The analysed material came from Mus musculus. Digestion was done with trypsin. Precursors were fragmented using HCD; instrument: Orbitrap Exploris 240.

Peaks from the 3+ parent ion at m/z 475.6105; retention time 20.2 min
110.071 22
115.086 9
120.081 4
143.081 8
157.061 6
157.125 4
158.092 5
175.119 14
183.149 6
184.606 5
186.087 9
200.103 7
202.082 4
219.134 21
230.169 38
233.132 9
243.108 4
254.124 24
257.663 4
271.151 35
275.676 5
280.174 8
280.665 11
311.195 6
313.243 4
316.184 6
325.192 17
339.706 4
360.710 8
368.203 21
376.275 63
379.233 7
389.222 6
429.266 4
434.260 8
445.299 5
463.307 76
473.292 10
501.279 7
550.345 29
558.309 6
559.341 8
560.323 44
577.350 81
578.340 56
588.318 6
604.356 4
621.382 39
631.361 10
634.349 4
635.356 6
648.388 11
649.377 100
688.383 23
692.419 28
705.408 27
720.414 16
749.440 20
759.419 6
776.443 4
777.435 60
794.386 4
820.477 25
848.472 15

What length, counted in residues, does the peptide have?
12 residues long.

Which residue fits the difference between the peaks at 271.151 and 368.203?
A residue mass of 97.053, that of proline (P), matches the observed gap of 97.052.

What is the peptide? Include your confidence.
NRPPLAAGANSK[+229.1629]
Confidence in the match: 0.99

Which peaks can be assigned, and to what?
y1	376.275
y2	463.307
y3	577.350
y4	648.388
y5	705.408
y6	776.443
b2	271.151
b3	368.203
b3++	184.606
b4++	233.132
b5	578.340
b6	649.377
b6++	325.192
b7	720.414
b7++	360.710
b8	777.435
b8++	389.222
b9	848.472
y2-H2O	445.299
y3-H2O	559.341
y3-H2O++	280.174
y5-NH3	688.383
b2-NH3	254.124
b5-H2O++	280.665
b6-H2O	631.361
b6-H2O++	316.184
b8-H2O	759.419
a5	550.345
a6	621.382
a7	692.419
a8	749.440
a9	820.477
int. AA-CO	115.086
int. AA	143.081
int. AN-CO	158.092
int. AN	186.087
int. AAG	200.103
int. NS	202.082
int. GAN	243.108
int. PPLA	379.233
tag ion	230.169

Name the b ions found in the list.
b2, b3, b4, b5, b6, b7, b8 and b9.

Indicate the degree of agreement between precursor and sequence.
The m/z calculates to 475.6106, so the error is -0.1 ppm.

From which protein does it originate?
Lamina-associated polypeptide 2, isoforms alpha/zeta (Tmpo, Q61033), residues 49 to 60.

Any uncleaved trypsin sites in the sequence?
The peptide contains none.